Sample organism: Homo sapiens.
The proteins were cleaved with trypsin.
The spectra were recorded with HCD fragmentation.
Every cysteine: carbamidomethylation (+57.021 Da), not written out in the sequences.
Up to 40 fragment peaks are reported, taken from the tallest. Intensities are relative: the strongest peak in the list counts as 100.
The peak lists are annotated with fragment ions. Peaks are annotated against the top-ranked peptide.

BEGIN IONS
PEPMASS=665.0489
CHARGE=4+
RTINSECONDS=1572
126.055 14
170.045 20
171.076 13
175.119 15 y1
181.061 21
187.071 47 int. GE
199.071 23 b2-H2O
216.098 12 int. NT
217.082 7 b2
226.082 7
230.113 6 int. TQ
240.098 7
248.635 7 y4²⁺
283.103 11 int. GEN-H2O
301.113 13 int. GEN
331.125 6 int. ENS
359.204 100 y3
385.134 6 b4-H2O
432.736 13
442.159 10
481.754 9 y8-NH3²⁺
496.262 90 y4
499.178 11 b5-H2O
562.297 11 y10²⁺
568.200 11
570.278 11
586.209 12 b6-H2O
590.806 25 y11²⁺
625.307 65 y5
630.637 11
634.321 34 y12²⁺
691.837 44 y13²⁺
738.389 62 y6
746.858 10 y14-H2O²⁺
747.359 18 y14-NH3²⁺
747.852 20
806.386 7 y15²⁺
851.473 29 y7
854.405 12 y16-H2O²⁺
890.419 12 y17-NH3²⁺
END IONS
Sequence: ESGENSEQANTQDSGGSQLLEHPSR 99%
Calculated mass: 2656.1597 Da
Error: +2.6 ppm
Share of listed intensity explained: 82%
Cleavages seen: 12 of 24
Source protein: Dentin matrix acidic phosphoprotein 1 (DMP1, Q13316)
Taxon: Homo sapiens
Observed mass: 2656.166 Da